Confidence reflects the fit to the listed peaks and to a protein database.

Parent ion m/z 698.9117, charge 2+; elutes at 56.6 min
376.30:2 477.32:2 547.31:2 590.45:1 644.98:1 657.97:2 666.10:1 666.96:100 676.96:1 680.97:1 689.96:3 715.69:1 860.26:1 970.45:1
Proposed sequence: (tmt)-STEM(ox)ILTK(tmt)
Match probability: 0.90
Lower-ranked matches: none in contention
Theoretical neutral mass: 1395.8049 Da; Mass error: +2.8 ppm; Matched intensity: 6%; Backbone bonds with an ion: 3 of 7; Source protein: MAX gene-associated protein (MGA, Q8IWI9); Protein positions: 92-99; Measured neutral mass: 1395.809 Da; Order taken from the database: S1-I5
Assigned peaks: y1 at 376.30 | y2 at 477.32 | y3 at 590.45 | precursor-H2O^2 at 689.96

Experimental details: The sample was taken from Homo sapiens. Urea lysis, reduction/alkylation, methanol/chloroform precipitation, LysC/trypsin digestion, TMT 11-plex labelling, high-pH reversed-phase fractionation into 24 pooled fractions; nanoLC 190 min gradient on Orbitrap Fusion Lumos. Sample conditions: run type: fraction series; strain: Jurkat; material: cells; health: T-cell acute lymphoblastic leukemia cell line; time: 4 hours; tmt channels: vehicle (DMSO) x3, ALV1 1 µM, ALV2 1 µM; fraction: 7. The peptides result from digestion with trypsin. Mass spectrometer Orbitrap Fusion Lumos, fragmentation CID. Fragments were measured at unit resolution, so match them within 0.5 m/z.